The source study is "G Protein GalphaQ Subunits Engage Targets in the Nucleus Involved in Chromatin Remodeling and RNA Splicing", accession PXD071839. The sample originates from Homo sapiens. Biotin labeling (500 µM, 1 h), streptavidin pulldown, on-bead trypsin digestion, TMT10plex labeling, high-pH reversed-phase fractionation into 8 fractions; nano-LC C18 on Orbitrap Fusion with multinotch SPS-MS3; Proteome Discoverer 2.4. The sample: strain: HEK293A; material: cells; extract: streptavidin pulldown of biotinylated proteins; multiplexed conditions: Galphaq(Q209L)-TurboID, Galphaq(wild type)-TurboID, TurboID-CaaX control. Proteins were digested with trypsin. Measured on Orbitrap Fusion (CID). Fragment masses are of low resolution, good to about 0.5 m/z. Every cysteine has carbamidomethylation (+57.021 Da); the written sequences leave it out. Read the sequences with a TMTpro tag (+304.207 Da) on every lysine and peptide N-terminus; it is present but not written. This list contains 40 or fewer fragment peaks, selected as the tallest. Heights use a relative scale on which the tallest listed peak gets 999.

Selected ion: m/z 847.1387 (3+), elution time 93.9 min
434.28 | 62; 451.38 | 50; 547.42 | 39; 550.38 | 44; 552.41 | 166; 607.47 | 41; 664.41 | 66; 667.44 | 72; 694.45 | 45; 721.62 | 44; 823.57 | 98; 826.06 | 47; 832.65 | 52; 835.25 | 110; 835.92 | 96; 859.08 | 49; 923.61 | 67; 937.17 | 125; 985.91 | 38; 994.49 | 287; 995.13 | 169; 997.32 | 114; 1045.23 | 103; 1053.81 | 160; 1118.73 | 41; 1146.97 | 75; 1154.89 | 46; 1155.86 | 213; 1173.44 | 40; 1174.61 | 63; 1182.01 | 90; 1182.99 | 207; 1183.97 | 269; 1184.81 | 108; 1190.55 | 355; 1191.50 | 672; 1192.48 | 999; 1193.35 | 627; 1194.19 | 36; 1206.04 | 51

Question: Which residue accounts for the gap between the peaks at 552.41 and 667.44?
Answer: Observed difference: 115.03. Matching residue: aspartate (D). Residue mass: 115.03.

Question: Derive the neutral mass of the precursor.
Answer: Neutral mass: 2538.394 Da; formula: (m/z − 1.00728) × 3.

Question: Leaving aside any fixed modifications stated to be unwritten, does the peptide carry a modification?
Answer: No, none to report.

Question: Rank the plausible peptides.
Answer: ELFESSTNNNKDTK (prob. 0.99)

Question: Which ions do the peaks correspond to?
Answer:
- 451.38: y1
- 547.42: b2
- 552.41: y2
- 667.44: y3
- 694.45: b3
- 721.62: y7(2+)
- 823.57: b4
- 859.08: y10(2+)
- 923.61: y11(2+)
- 937.17: b11(2+)
- 994.49: b12(2+)
- 997.32: y12(2+)
- 1045.23: b13(2+)
- 1053.81: y13(2+)

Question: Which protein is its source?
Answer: Unconventional myosin-VI (MYO6, Q9UM54), residues 619 to 632.

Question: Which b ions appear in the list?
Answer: b2, b3, b4, b11, b12 and b13.